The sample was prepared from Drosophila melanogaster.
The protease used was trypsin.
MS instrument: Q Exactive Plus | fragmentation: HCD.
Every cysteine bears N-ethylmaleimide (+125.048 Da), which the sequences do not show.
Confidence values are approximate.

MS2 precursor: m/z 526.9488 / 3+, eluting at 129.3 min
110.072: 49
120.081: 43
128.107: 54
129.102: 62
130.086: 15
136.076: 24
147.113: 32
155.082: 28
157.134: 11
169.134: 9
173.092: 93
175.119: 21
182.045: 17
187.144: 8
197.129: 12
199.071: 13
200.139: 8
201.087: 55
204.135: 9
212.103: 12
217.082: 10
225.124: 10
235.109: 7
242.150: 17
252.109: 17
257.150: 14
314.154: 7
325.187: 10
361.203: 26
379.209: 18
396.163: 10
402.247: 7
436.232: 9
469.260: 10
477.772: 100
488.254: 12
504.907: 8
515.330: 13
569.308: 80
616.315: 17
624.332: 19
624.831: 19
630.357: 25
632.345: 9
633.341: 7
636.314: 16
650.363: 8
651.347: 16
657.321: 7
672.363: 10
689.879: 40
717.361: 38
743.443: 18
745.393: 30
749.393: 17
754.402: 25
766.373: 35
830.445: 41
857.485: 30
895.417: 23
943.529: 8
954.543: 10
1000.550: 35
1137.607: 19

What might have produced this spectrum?
AELQHGILTQCIK 99%

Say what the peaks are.
imm H 110.072
y1-H2O 129.102
y1-NH3 130.086
y1 147.113
a2 173.092
b2 201.087
internal LQ 242.150
internal LQH 379.209
internal LQHG 436.232
y3 488.254
y9 2+ 569.308
y4 616.315
y10-H2O 2+ 624.332
y10-NH3 2+ 624.831
y10 2+ 633.341
b6 636.314
y11 2+ 689.879
y5 717.361
y12-H2O 2+ 745.393
b7 749.393
y12 2+ 754.402
y6 830.445
y7 943.529
y8 1000.550
y9 1137.607
Likely co-fragmented peptide: VPNIDINLR, charge 2, m/z 527.31; its peaks: y1 175.119, b2 197.129, y3 402.247, y4 515.330, y5 630.357, y6 743.443, y7 857.485, y8 954.543